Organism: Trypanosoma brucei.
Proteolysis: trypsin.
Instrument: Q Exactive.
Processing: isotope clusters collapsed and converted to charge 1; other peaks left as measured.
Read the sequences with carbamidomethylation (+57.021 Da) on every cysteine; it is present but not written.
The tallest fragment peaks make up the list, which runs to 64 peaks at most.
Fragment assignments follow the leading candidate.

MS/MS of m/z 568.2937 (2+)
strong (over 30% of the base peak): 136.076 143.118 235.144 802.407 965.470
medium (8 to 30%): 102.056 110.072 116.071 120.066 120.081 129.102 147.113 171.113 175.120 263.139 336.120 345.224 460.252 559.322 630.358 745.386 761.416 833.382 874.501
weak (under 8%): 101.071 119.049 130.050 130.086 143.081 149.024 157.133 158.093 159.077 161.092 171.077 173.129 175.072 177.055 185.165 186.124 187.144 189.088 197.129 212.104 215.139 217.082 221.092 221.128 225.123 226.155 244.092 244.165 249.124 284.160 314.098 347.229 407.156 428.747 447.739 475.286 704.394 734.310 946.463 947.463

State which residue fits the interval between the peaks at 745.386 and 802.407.
Gap: 57.021 | Match: glycine (G) | Residue mass: 57.021

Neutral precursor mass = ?
1134.573 Da, where the mass equals 2 times (m/z − 1.00728).

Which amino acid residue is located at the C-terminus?
The residue is arginine (R).

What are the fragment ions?
mz,ion
175.120,y_1 +R
345.224,y_3 +VA
460.252,y_4 +D
559.322,y_5 +V
630.358,y_6 +A
745.386,y_7 +D
802.407,y_8 +G
965.470,y_9 +Y
171.113,b_2 +AV
158.093,y_1-NH3
947.463,y_9-H2O
143.118,a_2
221.092,internal YG
235.144,internal VY-CO
244.092,internal GDA
263.139,internal VY
336.120,internal YGD
407.156,internal YGDA
136.076,Imm-Y

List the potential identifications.
AVYGDAVDVAR (confidence 90%)

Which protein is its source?
Expression site-associated gene 2 (ESAG2) protein, putative (Tb09.v1.0320, Q38EK6), residues 151 to 161; it is shared, with other genes numbering 9.

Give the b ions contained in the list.
b2.